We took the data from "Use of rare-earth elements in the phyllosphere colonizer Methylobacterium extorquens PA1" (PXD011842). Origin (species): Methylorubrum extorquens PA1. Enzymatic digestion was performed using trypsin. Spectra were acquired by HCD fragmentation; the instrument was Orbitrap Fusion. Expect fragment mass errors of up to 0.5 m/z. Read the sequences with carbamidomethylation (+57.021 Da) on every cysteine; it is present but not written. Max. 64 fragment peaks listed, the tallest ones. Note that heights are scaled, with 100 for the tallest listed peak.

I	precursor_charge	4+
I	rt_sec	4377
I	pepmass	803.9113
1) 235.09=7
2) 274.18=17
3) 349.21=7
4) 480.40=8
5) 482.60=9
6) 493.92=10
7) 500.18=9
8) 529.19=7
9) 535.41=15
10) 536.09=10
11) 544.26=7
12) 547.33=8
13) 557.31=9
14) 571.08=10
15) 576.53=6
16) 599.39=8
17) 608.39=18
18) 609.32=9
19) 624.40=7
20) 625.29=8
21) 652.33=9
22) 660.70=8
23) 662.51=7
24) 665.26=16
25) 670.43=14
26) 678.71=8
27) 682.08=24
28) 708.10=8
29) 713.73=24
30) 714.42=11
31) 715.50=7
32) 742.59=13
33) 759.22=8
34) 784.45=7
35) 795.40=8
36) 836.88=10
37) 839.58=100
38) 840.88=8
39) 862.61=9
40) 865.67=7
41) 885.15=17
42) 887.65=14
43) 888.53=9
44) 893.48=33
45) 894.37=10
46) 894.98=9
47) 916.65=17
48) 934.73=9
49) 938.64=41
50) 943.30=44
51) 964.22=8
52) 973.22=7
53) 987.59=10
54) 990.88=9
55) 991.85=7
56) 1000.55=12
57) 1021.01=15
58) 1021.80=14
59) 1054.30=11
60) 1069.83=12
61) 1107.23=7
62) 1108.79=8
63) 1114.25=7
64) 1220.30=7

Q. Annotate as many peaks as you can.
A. {"y2": 274.18, "y5": 547.33, "y6": 662.51, "y8": 862.61, "y15++": 836.88, "y16++": 893.48, "y17++": 943.30, "y20++": 1114.25, "b2": 235.09, "b3": 349.21, "b9++": 493.92, "b11++": 608.39, "b13++": 714.42, "b19++": 1054.30}

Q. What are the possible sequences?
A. YANGRPVEVTQIVLSTQHLDESLDSADVR
Estimated probability: 0.99
Competing matches: nothing close

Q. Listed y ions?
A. y2, y5, y6, y8, y15, y16, y17 and y20.

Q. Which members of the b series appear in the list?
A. b2, b3, b9, b11, b13 and b19.

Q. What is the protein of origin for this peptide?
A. S-adenosylmethionine synthase (metK, A9W731), residues 178 to 206.

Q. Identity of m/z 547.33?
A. Identity of m/z 547.33: y5 - the last 5 residues (SADVR), charge 1+.